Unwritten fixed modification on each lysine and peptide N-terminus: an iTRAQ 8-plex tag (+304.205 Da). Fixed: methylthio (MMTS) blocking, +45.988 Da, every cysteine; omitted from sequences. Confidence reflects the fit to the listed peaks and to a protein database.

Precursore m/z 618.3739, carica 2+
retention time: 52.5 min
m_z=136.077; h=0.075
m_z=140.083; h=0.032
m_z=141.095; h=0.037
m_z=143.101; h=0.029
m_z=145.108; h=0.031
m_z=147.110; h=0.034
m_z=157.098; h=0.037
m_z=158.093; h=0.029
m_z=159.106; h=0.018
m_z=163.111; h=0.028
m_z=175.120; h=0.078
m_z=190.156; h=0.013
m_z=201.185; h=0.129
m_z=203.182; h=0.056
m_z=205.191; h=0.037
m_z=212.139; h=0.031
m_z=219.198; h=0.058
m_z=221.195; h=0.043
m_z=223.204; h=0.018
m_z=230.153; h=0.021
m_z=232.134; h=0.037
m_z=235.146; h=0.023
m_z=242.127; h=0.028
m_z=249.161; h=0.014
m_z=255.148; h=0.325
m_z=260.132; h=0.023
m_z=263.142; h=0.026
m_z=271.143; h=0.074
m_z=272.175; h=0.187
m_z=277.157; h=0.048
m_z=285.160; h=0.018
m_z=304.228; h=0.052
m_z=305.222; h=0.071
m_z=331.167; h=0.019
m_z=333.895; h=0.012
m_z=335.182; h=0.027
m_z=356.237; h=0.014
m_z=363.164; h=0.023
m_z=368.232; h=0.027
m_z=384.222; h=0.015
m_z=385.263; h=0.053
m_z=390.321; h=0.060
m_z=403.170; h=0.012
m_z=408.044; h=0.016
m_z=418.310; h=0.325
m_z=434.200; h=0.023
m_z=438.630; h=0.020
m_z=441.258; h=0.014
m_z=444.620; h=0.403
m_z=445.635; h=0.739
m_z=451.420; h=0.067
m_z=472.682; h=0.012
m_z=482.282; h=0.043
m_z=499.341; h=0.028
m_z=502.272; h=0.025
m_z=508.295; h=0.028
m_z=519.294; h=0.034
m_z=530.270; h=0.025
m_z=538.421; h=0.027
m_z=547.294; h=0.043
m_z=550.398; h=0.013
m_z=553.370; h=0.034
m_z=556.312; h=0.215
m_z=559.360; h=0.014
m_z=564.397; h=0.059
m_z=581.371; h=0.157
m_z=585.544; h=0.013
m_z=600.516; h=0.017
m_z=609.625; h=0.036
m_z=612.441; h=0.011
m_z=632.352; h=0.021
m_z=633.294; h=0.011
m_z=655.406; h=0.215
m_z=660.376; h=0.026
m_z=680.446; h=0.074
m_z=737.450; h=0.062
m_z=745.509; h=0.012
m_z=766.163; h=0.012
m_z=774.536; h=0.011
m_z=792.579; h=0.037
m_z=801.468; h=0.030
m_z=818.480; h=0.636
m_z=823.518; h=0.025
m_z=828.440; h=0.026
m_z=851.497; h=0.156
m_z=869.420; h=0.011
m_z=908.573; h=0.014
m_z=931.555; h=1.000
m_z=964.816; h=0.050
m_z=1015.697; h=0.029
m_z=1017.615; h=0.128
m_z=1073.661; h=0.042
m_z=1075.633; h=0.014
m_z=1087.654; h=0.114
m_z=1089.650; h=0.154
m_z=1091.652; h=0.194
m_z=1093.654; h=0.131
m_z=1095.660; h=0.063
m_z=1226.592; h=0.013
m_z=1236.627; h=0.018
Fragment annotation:
y1 +R: 175.120
y2 +P: 272.175
y3 +I: 385.263
y5 +GN: 556.312
y6 +V: 655.406
y7 +Y: 818.480
b1 +L: 418.310
b2 +Y: 581.371
b3 +V: 680.446
b4 +G: 737.450
b5 +N: 851.497
y1-NH3: 158.093
y2-NH3: 255.148
y3-NH3: 368.232
y4-NH3: 482.282
y7-NH3: 801.468
a1: 390.321
a2: 553.370
a5: 823.518
int. VGN: 271.143
int. GNI: 285.160
imm(Y): 136.077
whole tag: 305.222
Possible peptides:
1. LYVGNIPR (prob. 0.99)
Molecular formula: C50[13C]7H94N15[15N]O14; Monoisotopic mass: 1234.7341 Da; Mass error: -0.7 ppm; Explained intensity: 38%; From protein: RRM domain-containing protein (VitviT2T_020636, A0ABY9D6P7); Position in protein: 72-79; Species: Vitis vinifera; Order not fixed by the main ion series: none

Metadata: Source species: Vitis vinifera. The digest was prepared with trypsin. Instrument | LTQ Orbitrap Velos.